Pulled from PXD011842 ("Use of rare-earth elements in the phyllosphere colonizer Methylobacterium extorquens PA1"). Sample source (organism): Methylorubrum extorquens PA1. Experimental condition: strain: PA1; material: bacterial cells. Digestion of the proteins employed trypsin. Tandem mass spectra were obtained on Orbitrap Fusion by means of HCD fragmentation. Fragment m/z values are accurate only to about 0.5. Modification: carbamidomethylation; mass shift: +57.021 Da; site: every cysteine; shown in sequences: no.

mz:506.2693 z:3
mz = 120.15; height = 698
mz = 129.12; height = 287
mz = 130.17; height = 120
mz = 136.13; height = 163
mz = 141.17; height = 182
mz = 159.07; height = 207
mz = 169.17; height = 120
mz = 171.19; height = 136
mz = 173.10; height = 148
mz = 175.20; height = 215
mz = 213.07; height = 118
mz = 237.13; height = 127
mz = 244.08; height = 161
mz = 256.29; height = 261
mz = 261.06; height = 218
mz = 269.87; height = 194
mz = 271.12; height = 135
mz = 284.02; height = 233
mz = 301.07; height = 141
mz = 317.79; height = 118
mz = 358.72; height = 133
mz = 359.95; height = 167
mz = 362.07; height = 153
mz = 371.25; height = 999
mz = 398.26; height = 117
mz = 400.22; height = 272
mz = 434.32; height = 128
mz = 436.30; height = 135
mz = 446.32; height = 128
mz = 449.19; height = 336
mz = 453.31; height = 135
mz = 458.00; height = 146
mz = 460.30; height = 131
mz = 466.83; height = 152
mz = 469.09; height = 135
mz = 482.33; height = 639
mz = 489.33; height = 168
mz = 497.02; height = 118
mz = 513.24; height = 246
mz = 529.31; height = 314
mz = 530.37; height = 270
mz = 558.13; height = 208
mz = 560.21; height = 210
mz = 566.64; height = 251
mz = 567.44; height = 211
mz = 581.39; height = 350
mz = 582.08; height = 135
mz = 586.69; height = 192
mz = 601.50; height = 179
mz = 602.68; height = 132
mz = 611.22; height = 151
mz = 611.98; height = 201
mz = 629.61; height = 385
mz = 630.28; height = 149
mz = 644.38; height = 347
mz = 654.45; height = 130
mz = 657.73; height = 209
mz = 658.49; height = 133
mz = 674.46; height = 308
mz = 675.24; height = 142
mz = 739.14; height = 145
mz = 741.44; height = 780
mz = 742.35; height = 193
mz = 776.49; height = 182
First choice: CKGIVAFPDEPKR
Est. probability: 0.95
Matched intensity: 28% | Cleavages seen: 5 of 12 | Order taken from the database: C1-F7, P11-K12
Annotated peaks:
* 120.15 = F immonium
* 175.20 = y1
* 371.25 = y6^2+
* 400.22 = y3
* 529.31 = y4
* 644.38 = y5
* 741.44 = y6
* 742.35 = y6 iso1
* 776.49 = b7